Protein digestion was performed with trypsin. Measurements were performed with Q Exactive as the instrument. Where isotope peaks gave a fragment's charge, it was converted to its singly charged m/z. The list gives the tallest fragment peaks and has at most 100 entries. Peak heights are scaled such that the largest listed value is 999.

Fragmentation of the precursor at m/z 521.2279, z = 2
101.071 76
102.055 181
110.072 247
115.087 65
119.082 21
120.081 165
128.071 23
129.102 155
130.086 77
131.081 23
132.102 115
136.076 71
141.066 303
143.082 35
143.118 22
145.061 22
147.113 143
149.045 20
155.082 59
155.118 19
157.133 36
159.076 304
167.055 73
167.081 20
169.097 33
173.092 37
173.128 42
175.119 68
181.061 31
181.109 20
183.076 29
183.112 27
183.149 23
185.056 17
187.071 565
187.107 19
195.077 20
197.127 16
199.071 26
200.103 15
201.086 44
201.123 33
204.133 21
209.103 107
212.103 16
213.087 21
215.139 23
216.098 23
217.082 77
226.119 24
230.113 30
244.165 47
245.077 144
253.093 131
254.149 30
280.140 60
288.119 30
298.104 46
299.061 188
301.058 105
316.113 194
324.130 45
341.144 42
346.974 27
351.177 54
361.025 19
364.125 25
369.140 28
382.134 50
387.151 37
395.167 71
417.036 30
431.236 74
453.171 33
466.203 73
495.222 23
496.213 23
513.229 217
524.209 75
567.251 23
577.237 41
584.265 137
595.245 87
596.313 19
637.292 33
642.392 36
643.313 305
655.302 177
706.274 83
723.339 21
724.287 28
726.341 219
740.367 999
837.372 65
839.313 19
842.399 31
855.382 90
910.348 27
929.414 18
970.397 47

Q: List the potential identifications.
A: ADEAAAHDEL
Estimated probability: 0.99

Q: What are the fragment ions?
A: 132.102 y1 | 513.229 y4 | 584.265 y5 | 655.302 y6 | 726.341 y7 | 855.382 y8 | 187.071 b2 | 316.113 b3 | 387.151 b4 | 910.348 b9 | 495.222 y4-H2O | 637.292 y6-H2O | 837.372 y8-H2O | 298.104 b3-H2O | 369.140 b4-H2O | 159.076 a2 | 288.119 a3 | 280.140 int AAH | 324.130 int AHD | 351.177 int AAAH | 364.125 int HDE-H2O | 382.134 int HDE | 395.167 int AAHD | 453.171 int AHDE | 102.055 imm. E | 110.072 imm. H

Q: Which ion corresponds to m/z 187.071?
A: Identity of m/z 187.071: b2 - the first 2 residues (AD), charge 1+.

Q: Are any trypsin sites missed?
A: No missed cleavages.

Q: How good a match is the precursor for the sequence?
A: The m/z calculates to 521.2278, so the error is +0.2 ppm.